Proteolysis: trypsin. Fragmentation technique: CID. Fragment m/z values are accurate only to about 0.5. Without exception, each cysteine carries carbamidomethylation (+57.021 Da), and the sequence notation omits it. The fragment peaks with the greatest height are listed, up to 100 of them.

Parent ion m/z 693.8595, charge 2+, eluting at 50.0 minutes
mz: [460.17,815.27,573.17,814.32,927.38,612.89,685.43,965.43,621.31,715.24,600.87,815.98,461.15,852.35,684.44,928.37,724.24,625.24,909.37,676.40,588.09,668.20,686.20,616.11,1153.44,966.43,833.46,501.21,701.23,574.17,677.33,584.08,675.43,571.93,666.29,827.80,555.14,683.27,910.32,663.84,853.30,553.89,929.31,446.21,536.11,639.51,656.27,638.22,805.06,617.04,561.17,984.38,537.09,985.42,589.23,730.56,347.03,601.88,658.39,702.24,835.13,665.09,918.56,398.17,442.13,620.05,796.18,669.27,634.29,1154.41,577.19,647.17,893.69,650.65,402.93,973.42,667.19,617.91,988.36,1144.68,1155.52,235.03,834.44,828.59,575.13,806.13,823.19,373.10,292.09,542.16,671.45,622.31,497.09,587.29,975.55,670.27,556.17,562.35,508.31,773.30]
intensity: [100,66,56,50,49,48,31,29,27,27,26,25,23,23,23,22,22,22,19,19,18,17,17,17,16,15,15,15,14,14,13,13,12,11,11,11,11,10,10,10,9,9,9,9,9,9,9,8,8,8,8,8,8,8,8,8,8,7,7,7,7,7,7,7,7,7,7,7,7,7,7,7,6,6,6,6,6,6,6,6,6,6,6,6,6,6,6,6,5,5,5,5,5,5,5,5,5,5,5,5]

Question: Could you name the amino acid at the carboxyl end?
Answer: It is lysine (K).

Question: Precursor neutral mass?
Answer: From (m/z − 1.00728) × 2 we get 1385.704 Da.

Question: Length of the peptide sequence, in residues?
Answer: Peptide length = 13 residues.

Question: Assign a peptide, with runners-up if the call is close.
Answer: GESEGLLQLPTDK
Confidence: confident, 99%
Lower-ranked matches: none close

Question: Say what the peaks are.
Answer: [(701.23, "y6"), (984.38, "y9"), (600.87, "y11 2+"), (402.93, "b4"), (683.27, "y6-H2O"), (668.20, "b7-H2O"), (460.17, "y4 or b5"), (555.14, "b6-H2O or y5-H2O"), (573.17, "y5 or b6"), (814.32, "y7 or b8"), (909.37, "b9-H2O or y8-H2O"), (927.38, "y8 or b9"), (669.27, "b7-H2O isotope"), (702.24, "y6 isotope")]

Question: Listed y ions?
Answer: y6, y9 and y11.

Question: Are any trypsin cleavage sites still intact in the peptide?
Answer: None were missed.

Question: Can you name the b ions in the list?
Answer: b4.